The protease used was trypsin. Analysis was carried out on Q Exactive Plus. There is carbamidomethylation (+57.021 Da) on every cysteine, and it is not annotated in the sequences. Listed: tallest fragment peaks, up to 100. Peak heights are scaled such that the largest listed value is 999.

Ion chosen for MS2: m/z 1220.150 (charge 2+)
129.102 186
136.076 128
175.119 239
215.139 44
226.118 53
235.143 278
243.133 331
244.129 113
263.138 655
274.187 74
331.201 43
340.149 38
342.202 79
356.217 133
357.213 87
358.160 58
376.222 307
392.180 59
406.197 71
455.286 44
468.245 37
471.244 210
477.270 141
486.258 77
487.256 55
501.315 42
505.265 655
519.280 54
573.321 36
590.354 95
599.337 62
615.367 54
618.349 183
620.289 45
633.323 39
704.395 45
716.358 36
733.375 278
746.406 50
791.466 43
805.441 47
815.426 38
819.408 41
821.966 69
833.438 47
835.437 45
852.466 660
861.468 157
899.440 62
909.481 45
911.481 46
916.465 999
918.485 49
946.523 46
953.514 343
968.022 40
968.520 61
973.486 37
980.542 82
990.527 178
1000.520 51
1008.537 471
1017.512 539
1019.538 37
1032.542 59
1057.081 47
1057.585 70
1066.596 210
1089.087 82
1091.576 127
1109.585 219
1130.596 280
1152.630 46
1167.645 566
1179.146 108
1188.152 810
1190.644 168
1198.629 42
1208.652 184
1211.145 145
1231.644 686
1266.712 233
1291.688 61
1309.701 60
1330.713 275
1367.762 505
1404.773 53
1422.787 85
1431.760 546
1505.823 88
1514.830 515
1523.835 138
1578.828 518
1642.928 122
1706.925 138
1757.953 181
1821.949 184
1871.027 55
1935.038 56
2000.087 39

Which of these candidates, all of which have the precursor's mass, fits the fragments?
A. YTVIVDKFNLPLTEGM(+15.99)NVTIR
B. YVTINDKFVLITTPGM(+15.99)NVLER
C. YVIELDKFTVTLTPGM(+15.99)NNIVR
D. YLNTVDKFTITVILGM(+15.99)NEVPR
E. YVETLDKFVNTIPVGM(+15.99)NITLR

YVIELDKFTVTLTPGM(+15.99)NNIVR, labeled C.

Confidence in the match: very high
Labelled peaks: 136.08 [imm. Y], 175.12 [y1], 215.14 [internal TL], 235.14 [a2], 243.13 [internal IE], 244.13 [internal DK], 263.14 [b2], 274.19 [y2], 340.15 [internal ELD-H2O], 342.20 [internal VIE], 356.22 [internal IEL], 357.21 [internal LDK], 358.16 [internal ELD], 376.22 [b3], 455.29 [internal VIEL], 471.24 [internal IELD], 477.27 [a4], 486.26 [internal ELDK], 487.26 [b4-H2O], 501.32 [y4], 505.27 [b4], 590.35 [a5], 618.35 [b5], 733.38 [b6], 819.41 [y7], 852.47 [y8-CH4SO], 861.47 [b7], 899.44 [y8-NH3], 911.48 [y16 2+], 916.47 [y8], 953.51 [y9-CH4SO], 968.02 [y17 2+], 968.52 [y17 2+ M+1], 980.54 [a8], 990.53 [b8-H2O], 1008.54 [b8], 1017.51 [y9], 1032.54 [y18 2+], 1057.08 [y19-CH4SO 2+], 1057.59 [y19-CH4SO 2+ M+1], 1066.60 [y10-CH4SO], 1089.09 [y19 2+], 1091.58 [b9-H2O], 1109.59 [b9], 1130.60 [y10], 1167.65 [y11-CH4SO], 1188.15 [p-CH4SO 2+], 1190.64 [b10-H2O], 1208.65 [b10], 1211.15 [p-H2O 2+], 1231.64 [y11], 1266.71 [y12-CH4SO], 1291.69 [b11-H2O], 1309.70 [b11], 1330.71 [y12], 1367.76 [y13-CH4SO], 1404.77 [b12-H2O], 1422.79 [b12], 1431.76 [y13], 1505.82 [b13-H2O], 1514.83 [y14-CH4SO], 1523.84 [b13], 1578.83 [y14], 1642.93 [y15-CH4SO], 1706.93 [y15], 1757.95 [y16-CH4SO], 1821.95 [y16], 1871.03 [y17-CH4SO], 1935.04 [y17], 2000.09 [y18-CH4SO]